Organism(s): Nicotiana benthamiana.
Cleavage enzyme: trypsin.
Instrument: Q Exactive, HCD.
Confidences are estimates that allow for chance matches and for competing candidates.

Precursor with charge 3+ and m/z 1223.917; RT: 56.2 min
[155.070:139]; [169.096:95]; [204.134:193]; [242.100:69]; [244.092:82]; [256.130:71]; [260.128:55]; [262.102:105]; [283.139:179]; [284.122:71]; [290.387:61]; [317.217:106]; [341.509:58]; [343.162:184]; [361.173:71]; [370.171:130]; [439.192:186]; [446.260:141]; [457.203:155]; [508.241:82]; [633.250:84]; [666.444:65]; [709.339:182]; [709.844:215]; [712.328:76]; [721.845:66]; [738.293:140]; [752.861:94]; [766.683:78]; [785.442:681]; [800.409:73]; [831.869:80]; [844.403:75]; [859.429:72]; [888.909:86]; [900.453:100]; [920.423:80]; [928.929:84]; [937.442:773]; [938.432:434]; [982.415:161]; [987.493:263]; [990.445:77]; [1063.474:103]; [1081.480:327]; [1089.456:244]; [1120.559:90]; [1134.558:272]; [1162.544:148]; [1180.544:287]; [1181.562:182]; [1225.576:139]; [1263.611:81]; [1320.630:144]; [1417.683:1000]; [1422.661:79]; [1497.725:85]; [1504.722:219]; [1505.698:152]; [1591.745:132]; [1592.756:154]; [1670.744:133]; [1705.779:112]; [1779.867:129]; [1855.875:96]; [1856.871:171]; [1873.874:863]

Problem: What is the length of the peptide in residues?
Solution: Number of residues: 35.

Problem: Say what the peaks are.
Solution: 169.096 -> PA internal; 204.134 -> y2; 244.092 -> b3-H2O; 262.102 -> b3; 283.139 -> PAN internal; 284.122 -> PGE internal; 317.217 -> y3; 343.162 -> b4-H2O; 361.173 -> b4; 370.171 -> PANS internal; 446.260 -> y4; 457.203 -> PANSS internal; 508.241 -> b5; 633.250 -> PGEFSD internal; 709.339 -> y13++; 709.844 -> y13++ iso1; 738.293 -> b7; 752.861 -> y14++; 785.442 -> y7; 844.403 -> y16-H2O++; 888.909 -> y17++; 900.453 -> y8; 928.929 -> y18-NH3++; 937.442 -> y18++; 982.415 -> b9; 987.493 -> y9; 1063.474 -> b10-H2O; 1081.480 -> b10; 1134.558 -> y10; 1162.544 -> b11-H2O; 1180.544 -> b11; 1263.611 -> y11; 1320.630 -> y12; 1417.683 -> y13; 1422.661 -> b13; 1504.722 -> y14; 1591.745 -> y15; 1592.756 -> b15-H2O; 1705.779 -> y16; 1855.875 -> y18-H2O; 1856.871 -> y18-NH3; 1873.874 -> y18

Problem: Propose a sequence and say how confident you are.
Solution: SSSVFDDPFVVLESTSVPANSSPGEFSDPLEEIGK (very high, 99%)

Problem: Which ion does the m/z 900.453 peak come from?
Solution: That peak, m/z 900.453, is y8: the last 8 residues (DPLEEIGK), charge 1+.

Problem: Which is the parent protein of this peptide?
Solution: Auxilin-related protein 2-like (LOC104245357, A0A1U7Y555, Nicotiana sylvestris), residues 218 to 252 (shared; other genes: 1).

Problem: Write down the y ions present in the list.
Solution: y2, y3, y4, y7, y8, y9, y10, y11, y12, y13, y14, y15, y16, y17 and y18.